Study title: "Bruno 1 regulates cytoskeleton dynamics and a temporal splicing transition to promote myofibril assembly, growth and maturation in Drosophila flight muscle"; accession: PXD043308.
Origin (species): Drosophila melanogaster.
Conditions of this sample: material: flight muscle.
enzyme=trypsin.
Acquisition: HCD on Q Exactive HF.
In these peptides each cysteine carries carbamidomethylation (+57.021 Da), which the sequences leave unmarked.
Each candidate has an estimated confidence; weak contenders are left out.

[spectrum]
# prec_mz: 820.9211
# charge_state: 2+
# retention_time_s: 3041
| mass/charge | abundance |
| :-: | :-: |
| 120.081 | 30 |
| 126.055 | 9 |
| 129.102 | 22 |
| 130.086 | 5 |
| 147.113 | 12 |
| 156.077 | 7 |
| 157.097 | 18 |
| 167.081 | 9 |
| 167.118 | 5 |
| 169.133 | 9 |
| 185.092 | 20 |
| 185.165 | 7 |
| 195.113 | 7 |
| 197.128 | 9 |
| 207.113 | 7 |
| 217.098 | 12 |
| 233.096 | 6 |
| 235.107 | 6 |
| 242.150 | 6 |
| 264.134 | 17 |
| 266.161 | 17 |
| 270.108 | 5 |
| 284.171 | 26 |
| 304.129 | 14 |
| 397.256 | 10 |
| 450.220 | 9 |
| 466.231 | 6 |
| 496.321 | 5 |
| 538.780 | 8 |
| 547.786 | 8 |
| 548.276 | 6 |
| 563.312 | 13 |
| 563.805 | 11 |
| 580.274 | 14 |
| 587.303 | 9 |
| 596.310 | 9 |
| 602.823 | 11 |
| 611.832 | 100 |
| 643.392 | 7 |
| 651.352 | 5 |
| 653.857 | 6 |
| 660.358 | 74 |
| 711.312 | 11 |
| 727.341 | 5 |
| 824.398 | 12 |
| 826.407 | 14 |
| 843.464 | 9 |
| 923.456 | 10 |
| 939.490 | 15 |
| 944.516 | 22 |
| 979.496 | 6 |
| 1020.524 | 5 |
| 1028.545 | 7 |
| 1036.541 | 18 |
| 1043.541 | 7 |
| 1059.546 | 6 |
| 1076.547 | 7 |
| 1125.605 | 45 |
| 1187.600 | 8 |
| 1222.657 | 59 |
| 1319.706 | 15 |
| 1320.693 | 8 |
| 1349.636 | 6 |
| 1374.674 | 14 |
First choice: FSSPPPNAAEFVIHK
Posterior probability: 90%
PTMs: none; Chemical formula: C77H113N19O21; Intensity explained: 64%; Bonds covered: 12 of 14; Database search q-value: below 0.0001; Precursor neutral mass: 1639.828 Da; Stretches of unproven order: F1-S2, A9-E10
Annotation: 611.83: y11^2+, 660.36: y12^2+, 1222.66: y11, 1125.61: y10, 120.08: imm F, 284.17: y2, 129.10: y1-18, 185.09: SP internal, 157.10: SP-28 internal, 266.16: y2-18, 1319.71: y12, 304.13: b3-18, 580.27: PPNAAE internal, 147.11: y1, 217.10: b2-18, 602.82: y11-18^2+, 397.26: y3, 843.46: y7, 167.08: SP-18 internal, 207.11: a2, 195.11: PP internal, 1028.55: y9, 643.39: y5, 235.11: b2, 167.12: PP-28 internal, 130.09: y1-17, 651.35: y12-18^2+, 496.32: y4, 727.34: b7